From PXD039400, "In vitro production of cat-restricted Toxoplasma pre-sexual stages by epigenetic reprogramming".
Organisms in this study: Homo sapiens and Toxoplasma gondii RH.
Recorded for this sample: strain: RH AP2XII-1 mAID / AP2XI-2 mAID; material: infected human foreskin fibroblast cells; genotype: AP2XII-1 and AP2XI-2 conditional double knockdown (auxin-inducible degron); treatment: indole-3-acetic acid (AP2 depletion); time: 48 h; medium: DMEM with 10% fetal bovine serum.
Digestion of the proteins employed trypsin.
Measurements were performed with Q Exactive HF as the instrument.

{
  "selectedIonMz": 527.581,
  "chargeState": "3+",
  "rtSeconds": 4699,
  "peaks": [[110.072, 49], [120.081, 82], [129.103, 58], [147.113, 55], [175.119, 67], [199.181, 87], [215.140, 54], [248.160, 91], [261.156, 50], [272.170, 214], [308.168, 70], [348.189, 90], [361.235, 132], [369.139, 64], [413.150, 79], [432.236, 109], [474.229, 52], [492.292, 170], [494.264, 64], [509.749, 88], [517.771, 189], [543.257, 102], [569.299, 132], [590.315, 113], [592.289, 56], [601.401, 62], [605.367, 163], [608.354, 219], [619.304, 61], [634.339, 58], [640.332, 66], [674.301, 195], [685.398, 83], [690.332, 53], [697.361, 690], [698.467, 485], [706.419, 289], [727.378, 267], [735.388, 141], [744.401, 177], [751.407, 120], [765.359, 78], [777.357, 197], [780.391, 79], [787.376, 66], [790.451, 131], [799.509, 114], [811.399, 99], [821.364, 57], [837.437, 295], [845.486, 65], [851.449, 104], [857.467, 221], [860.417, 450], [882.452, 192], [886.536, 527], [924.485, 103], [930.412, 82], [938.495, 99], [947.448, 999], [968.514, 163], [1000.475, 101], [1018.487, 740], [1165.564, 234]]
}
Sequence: VNDSFASYGAHAWR, 99%
Calculated monoisotopic mass: 1579.7168 Da
Explained intensity: 37%
Bonds covered: 9 of 13
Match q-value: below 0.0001
Precursor neutral mass: 1579.721 Da
Fragment ions:
110.072  imm(H)
120.081  imm(F)
175.119  y1
432.236  y3
474.229  y8++
509.749  y9++
569.299  y4
640.332  y5
697.361  y6
860.417  y7
930.412  y8-NH3
947.448  y8
1000.475  y9-H2O
1018.487  y9
1165.564  y10